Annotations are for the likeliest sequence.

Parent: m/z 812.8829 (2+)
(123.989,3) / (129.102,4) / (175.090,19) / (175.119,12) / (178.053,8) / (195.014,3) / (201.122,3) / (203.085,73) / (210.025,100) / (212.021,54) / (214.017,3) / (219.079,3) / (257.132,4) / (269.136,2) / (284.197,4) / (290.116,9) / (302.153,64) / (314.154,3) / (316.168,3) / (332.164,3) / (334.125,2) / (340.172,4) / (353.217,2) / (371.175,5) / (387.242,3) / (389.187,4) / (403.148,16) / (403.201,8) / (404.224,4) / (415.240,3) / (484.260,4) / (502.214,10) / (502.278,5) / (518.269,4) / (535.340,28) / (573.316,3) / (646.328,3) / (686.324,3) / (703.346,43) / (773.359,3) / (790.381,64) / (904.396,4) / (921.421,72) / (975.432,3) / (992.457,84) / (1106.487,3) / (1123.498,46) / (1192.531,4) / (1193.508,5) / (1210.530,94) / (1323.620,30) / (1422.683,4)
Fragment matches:
mz,ion
175.119,y1 +R
404.224,y3 +TQ
518.269,y4 +N
646.328,y5 +Q
703.346,y6 +G
790.381,y7 +S
921.421,y8 +M
992.457,y9 +A
1123.498,y10 +M
1210.530,y11 +S
1323.620,y12 +L
1422.683,y13 +V
203.085,b2 +MA
302.153,b3 +V
415.240,b4 +L
773.359,y7-NH3
975.432,y9-NH3
1192.531,y11-H2O
1193.508,y11-NH3
484.260,b5-H2O
175.090,a2
387.242,a4
201.122,LS internal
219.079,SM internal
284.197,AVL internal
290.116,SMA internal
314.154,LSM-H2O internal
332.164,LSM internal
334.125,MAM internal
403.201,LSMA internal
Best candidate: MAVLSMAMSGQNTQR
P(correct): 0.99
Calculated monoisotopic mass: 1623.7531 Da
Precursor mass error: -1.2 ppm
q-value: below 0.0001
From protein: Aspartate carbamoyltransferase catalytic subunit (pyrB, Q59653)
Stretches of unproven order: M1-A2, T13-Q14

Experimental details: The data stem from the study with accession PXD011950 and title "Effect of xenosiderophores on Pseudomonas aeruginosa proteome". Sample: Pseudomonas aeruginosa PAO1. Experimental condition: strain: PAO1; material: cell lysate; medium: iron-starvation medium. Proteins were subjected to digestion with trypsin. Spectra from Q Exactive.